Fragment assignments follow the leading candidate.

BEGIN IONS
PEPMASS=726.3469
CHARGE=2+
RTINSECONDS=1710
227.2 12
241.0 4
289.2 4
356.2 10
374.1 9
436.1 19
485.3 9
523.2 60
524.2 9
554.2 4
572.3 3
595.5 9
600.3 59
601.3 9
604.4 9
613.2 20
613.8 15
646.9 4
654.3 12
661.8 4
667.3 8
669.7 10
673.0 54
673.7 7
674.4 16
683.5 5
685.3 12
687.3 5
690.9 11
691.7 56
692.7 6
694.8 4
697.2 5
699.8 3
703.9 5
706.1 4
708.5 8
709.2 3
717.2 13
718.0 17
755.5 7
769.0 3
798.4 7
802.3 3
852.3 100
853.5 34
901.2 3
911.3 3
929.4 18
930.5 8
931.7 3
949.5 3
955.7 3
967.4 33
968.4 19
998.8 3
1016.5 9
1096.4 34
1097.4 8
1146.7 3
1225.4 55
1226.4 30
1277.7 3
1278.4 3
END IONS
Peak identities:
- 289.2: y(2)
- 436.1: y(3)
- 523.2: y(4)
- 654.3: y(5)
- 852.3: y(7)
- 967.4: y(8)
- 1096.4: y(9)
- 1225.4: y(10)
- 613.2: y(10)^2
- 669.7: y(11)^2
- 227.2: b(2)
- 356.2: b(3)
- 485.3: b(4)
- 600.3: b(5)
- 697.2: b(6)
- 798.4: b(7)
- 929.4: b(8)
- 1016.5: b(9)
- 1277.7: b(11)
- 949.5: y(8)-18
- 604.4: y(10)-18^2
- 911.3: b(8)-18
- 572.3: a(5)
- 717.2: precursor-18^2
- 524.2: y(4) M+1
- 601.3: b(5) M+1
- 853.5: y(7) M+1
- 930.5: b(8) M+1
- 968.4: y(8) M+1
- 1097.4: y(9) M+1
- 1226.4: y(10) M+1
Candidate peptides:
1) LIEEDPTMSFNR | 99%
Mods: none | Calculated mass: 1450.6762 Da | Precursor error: +2.1 ppm | Intensity explained: 67% | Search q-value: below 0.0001

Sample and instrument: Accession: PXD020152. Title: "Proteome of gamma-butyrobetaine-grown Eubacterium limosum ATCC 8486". Sample from Eubacterium limosum. Sample conditions: strain: ATCC 8486; genome: CP019962.1; material: cells; treatment: gamma-butyrobetaine as growth substrate; dose: 50 mM; medium: defined anaerobic low salt medium. Enzymatic digestion was performed using trypsin. MS/MS acquired on Orbitrap Fusion. Low-resolution MS/MS; allow 0.5 m/z on fragment masses.